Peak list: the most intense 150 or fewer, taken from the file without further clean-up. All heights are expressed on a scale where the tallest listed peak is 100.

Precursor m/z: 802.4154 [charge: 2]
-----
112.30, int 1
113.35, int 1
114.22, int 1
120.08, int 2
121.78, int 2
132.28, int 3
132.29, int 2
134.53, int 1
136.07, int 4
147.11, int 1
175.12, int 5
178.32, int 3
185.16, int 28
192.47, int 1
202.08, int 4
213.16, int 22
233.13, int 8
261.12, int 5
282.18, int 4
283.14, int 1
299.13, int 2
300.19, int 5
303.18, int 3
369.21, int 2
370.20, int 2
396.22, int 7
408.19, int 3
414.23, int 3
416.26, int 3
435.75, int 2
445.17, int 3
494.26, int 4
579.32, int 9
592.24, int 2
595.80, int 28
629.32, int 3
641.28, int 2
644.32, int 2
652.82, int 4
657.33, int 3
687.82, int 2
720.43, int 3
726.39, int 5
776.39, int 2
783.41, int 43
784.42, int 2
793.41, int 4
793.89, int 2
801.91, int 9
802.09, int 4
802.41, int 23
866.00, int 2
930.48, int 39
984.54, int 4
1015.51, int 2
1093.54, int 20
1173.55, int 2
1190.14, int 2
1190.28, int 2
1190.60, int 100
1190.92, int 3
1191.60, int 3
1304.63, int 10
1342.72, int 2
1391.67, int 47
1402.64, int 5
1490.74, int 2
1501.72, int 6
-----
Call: IVSNPYFGFYLQR (secure, 99%)
Modifications: none | Calculated monoisotopic mass: 1602.8195 Da | Precursor error: -2.0 ppm | Share of listed intensity explained: 79% | Bond coverage: 12 of 12 | Neutral mass: 1602.816 Da
Assigned peaks:
m/z 120.08: imm(F)
m/z 136.07: imm(Y)
m/z 175.12: y1
m/z 185.16: a2
m/z 202.08: internal SN
m/z 213.16: b2
m/z 233.13: internal PY-28
m/z 261.12: internal PY
m/z 282.18: b3-18
m/z 300.19: b3
m/z 303.18: y2
m/z 396.22: b4-18
m/z 408.19: internal PYF
m/z 414.23: b4
m/z 416.26: y3
m/z 494.26: b5-17
m/z 579.32: y4
m/z 595.80: y9^2
m/z 652.82: y10^2
m/z 687.82: y11-17^2
m/z 726.39: y5
m/z 783.41: y6
m/z 784.42: y6 13C
m/z 793.41: p-18^2
m/z 930.48: y7
m/z 1093.54: y8
m/z 1190.60: y9
m/z 1191.60: y9 13C
m/z 1304.63: y10
m/z 1391.67: y11
m/z 1490.74: y12

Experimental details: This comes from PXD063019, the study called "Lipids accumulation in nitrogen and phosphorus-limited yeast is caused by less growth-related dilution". The study covers Yarrowia lipolytica and Rhodotorula toruloides. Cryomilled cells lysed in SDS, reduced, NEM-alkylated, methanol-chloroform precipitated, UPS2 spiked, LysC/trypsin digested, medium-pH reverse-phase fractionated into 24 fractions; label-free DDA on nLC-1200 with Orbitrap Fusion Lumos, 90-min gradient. Sample details: strain: IFO0880; material: cells; method: label-free data-dependent acquisition, Orbitrap Fusion Lumos. The enzyme used for digestion was trypsin. Precursors were fragmented using HCD.